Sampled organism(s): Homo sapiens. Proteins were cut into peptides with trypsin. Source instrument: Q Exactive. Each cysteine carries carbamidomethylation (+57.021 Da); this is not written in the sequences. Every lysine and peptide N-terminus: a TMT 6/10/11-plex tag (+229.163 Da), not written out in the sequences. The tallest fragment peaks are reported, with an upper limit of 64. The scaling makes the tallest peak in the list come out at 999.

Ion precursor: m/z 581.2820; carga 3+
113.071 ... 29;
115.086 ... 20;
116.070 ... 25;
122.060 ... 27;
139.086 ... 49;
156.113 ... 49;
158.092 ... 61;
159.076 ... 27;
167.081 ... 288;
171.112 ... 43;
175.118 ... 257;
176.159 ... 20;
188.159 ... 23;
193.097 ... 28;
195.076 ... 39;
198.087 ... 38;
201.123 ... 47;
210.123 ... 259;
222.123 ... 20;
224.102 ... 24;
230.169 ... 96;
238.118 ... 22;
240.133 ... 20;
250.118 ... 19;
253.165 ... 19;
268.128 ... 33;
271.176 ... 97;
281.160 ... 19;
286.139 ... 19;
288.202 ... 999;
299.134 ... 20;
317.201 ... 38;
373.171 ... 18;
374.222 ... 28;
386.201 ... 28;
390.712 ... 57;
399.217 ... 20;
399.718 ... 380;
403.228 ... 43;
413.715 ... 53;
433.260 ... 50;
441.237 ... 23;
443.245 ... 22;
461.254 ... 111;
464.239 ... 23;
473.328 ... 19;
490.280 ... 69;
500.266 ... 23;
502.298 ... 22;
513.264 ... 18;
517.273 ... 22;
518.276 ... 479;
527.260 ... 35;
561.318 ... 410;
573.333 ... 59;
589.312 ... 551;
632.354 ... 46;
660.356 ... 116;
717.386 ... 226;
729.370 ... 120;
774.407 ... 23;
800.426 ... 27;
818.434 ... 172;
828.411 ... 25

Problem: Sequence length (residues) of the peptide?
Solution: Residues: 16.

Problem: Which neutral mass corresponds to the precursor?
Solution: 1740.824 Da, from (m/z − 1.00728) × 3.

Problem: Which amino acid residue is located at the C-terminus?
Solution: It is arginine (R).

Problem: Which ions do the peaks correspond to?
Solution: 158.092 y1-NH3 | 159.076 int(TG) | 171.112 int(AV) | 175.118 y1 | 230.169 whole tag | 271.176 y2-NH3 | 286.139 int(AVD) | 288.202 y2 | 317.201 b1 | 373.171 int(SAVD) | 374.222 b2 | 386.201 y3-NH3 | 403.228 y3 | 433.260 a3 | 443.245 b3-H2O | 461.254 b3 | 490.280 a4 | 500.266 b4-H2O | 502.298 y4 | 513.264 int(PTGSAV) | 518.276 b4 | 561.318 a5 | 573.333 y5 | 589.312 b5 | 632.354 a6 | 660.356 b6 | 717.386 y7 | 729.370 b7-H3PO4 | 800.426 y8-H2O | 818.434 y8

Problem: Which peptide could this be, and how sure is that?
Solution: SGSGAAS(+79.97)PTGSAVDIR
Certainty: confident, 99%
Other possibilities: n/a

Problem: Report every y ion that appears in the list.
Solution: y1, y2, y3, y4, y5, y7 and y8.